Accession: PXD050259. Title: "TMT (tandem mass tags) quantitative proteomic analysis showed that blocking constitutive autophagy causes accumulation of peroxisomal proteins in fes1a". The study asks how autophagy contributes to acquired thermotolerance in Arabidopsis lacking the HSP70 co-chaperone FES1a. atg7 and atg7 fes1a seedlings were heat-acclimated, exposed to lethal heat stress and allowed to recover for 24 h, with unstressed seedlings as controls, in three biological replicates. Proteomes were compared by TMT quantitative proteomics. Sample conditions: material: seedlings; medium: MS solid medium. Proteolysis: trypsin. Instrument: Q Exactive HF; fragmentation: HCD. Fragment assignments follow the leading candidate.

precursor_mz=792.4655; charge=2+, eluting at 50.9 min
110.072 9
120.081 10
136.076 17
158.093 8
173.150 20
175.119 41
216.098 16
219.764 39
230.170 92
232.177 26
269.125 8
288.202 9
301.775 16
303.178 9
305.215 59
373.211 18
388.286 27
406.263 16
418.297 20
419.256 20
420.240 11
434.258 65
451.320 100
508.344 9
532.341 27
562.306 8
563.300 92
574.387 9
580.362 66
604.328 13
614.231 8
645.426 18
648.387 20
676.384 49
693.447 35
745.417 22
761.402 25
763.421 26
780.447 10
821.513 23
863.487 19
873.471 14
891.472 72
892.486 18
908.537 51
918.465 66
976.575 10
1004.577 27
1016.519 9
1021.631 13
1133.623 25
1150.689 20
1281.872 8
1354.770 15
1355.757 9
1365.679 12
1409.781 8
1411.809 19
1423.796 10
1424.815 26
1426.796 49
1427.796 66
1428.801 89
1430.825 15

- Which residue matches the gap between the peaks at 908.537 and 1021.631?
  Gap 113.094: leucine or isoleucine (L/I), residue mass 113.084.

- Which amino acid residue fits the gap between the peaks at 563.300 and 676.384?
  The separation is 113.084, consistent with leucine or isoleucine (L/I) at residue mass 113.084.

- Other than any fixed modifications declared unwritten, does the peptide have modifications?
  Yes, the peptide bears a TMTpro tag on the N-terminus and a TMTpro tag on K8.

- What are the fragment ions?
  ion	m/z
y1	451.320
b2	563.300
b5	891.472
y2	580.362
b1	434.258
tag ion	305.215
y5	908.537
b3	676.384
y3	693.447
b4	763.421
y4	821.513
a3	648.387
internal-SQ	216.098
a1	406.263
b5-H2O	873.471
y6	1021.631

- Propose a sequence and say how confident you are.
  - [TMTpro]-EEISQIEK[TMTpro] (confidence 90%)

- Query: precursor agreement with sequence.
  Calculation gives m/z 792.4604, hence an error of +6.4 ppm.

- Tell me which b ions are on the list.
  b1, b2, b3, b4 and b5.

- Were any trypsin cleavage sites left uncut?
  None were missed.